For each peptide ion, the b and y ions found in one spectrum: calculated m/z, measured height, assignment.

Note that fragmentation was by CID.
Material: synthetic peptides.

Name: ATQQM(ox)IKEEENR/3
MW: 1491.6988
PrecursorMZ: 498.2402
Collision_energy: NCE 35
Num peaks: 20
145.085 11 y2++
173.092 64 b2
289.162 53 y2
402.696 85 y6++
409.215 11 b7++
418.204 42 y3
429.209 21 b4
459.238 53 y7++
473.737 21 b8++
532.756 74 y8++
538.258 21 b9++
547.247 32 y4
576.245 21 b5
596.785 266 y9++
602.779 21 b10++
659.801 11 b11++
660.814 999 y10++
676.290 64 y5
689.329 42 b6
711.338 53 y11++

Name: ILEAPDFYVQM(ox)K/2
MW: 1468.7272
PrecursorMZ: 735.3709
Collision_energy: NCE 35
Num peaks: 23
227.175 100 b2
294.148 20 y2
356.218 100 b3
422.207 70 y3
427.255 210 b4
521.275 80 y4
522.247 170 y8++
524.308 10 b5
557.766 50 y9++
622.287 150 y10++
639.335 30 b6
678.829 60 y11++
684.339 120 y5
786.403 50 b7
831.407 60 y6
946.434 30 y7
949.467 50 b8
1043.487 999 y8
1048.535 100 b9
1114.524 270 y9
1176.594 30 b10
1243.566 220 y10
1323.629 20 b11

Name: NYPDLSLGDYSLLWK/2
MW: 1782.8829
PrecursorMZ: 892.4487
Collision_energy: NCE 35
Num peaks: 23
333.192 20 y2
446.276 20 y3
559.360 10 y4
603.277 30 b5
646.392 30 y5
690.309 20 b6
753.896 999 y13++
803.393 50 b7
809.456 30 y6
835.427 40 y14++
860.415 10 b8
924.483 30 y7
975.442 10 b9
981.504 220 y8
1094.588 100 y9
1138.505 10 b10
1181.620 150 y10
1294.704 30 y11
1338.621 20 b12
1409.731 20 y12
1451.705 30 b13
1506.784 220 y13
1637.785 20 b14

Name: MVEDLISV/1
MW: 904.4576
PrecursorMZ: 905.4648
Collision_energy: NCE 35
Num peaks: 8
360.159 30 b3
431.286 10 y4
475.186 50 b4
588.270 360 b5
675.356 80 y6
701.354 999 b6
774.424 10 y7
788.386 390 b7

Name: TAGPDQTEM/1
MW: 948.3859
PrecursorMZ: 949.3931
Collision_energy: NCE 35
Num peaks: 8
442.193 50 b5
508.207 50 y4
570.252 80 b6
671.299 100 b7
720.287 180 y6
777.308 999 y7
800.342 260 b8
848.345 30 y8

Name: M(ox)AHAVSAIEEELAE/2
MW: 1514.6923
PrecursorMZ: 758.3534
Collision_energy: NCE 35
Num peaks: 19
219.080 10 b2
332.182 30 y3
461.224 20 y4
463.724 20 b9++
526.244 60 b5
528.245 90 b10++
590.267 40 y5
592.766 789 b11++
613.276 20 b6
649.317 999 y12++
684.313 799 b7
719.309 80 y6
797.397 210 b8
832.393 20 y7
926.440 130 b9
990.463 30 y9
1055.483 80 b10
1184.525 180 b11
1297.627 120 y12

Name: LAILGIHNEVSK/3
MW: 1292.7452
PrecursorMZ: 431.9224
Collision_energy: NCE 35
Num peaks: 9
185.128 120 b2
298.213 30 b3
357.182 20 y6++
411.297 10 b4
413.725 10 y7++
498.777 270 y9++
555.319 999 y10++
590.838 200 y11++
713.358 10 y6

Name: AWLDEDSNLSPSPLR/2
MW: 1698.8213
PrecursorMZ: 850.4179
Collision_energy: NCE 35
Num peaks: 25
258.124 40 b2
371.208 30 b3
385.256 100 y3
472.288 30 y4
486.235 30 b4
569.341 949 y5
615.277 30 b5
656.373 999 y6
721.860 110 y13++
730.304 40 b6
769.457 120 y7
814.899 10 y14++
817.336 30 b7
883.500 70 y8
931.379 50 b8
970.532 110 y9
1044.463 430 b9
1085.559 130 y10
1131.495 340 b10
1214.601 60 y11
1228.548 10 b11
1315.580 60 b12
1329.628 160 y12
1442.712 80 y13
1525.717 30 b14